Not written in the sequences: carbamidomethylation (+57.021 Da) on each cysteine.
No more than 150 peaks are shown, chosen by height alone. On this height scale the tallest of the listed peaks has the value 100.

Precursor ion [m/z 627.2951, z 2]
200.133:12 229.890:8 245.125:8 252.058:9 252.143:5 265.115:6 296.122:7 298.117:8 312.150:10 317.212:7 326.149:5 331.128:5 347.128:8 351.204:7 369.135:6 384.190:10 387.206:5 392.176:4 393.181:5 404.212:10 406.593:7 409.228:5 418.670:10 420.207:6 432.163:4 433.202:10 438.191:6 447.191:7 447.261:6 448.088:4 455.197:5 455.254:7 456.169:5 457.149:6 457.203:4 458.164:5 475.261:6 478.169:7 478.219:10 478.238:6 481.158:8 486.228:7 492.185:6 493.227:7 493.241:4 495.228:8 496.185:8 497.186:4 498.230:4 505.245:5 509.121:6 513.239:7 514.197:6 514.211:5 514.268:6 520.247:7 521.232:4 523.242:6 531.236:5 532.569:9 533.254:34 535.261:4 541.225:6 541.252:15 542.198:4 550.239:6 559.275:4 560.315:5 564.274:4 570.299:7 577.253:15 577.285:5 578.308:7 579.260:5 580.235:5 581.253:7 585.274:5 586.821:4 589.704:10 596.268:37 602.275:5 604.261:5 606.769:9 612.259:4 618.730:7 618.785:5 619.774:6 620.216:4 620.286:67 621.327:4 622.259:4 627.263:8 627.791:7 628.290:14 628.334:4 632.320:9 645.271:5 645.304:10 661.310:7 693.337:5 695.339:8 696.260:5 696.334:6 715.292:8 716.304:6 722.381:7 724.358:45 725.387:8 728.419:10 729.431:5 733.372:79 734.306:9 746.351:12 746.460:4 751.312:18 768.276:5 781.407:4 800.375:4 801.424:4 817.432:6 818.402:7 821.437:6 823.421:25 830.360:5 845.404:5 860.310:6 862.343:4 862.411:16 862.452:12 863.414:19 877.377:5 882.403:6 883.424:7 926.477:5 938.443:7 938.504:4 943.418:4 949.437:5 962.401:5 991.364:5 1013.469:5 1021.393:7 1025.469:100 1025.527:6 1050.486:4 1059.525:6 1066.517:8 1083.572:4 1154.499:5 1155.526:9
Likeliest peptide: VEYELSEEGAK 0.99
Mods: none
Molecular formula: C54H84N12O22
Theoretical neutral mass: 1252.5823 Da
Error: -5.3 ppm
Intensity explained: 25%
Bond coverage: 6 of 10
Observed mass: 1252.576 Da
Order taken from the database: V1-E2, E8-K11
Peaks accounted for: b3+ (392.176), y4+ (404.212), internal-YELS (493.227), y9++ (513.239), y5+ (533.254), y6-H2O+ (602.275), prec-NH3++ (618.785), y6+ (620.286), y7+ (733.372), y8+ (862.411), y9+ (1025.469)

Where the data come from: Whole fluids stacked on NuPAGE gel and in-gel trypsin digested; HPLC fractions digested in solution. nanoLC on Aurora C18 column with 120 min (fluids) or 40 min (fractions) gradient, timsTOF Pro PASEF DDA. Digested with trypsin. MS/MS acquired on timsTOF Pro.